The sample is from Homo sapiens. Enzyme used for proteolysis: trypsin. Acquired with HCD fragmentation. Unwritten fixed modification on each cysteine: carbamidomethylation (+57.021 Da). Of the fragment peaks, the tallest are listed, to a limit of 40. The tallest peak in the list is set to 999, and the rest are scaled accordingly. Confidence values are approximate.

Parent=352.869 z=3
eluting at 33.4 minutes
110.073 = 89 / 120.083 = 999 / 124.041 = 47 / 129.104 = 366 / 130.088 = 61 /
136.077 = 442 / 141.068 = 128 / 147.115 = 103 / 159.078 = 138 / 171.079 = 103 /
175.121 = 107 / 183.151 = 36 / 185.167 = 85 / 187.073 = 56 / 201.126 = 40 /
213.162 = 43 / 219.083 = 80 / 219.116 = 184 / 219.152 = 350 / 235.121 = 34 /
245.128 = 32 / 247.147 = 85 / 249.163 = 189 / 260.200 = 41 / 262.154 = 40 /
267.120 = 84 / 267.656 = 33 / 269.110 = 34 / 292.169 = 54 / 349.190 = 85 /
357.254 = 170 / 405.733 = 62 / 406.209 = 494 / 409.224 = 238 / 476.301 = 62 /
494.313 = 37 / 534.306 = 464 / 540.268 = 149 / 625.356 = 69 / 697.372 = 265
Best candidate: MVLYKM(+15.99)KK
Conf.: long shot
Also possible: M(+15.99)VLYKMKK (long shot)
Too few site-determining ions to place the modification firmly.
Ions assigned, taking the likeliest candidate:
- y1-NH3, 130.088
- immonium Y, 136.077
- y1, 147.115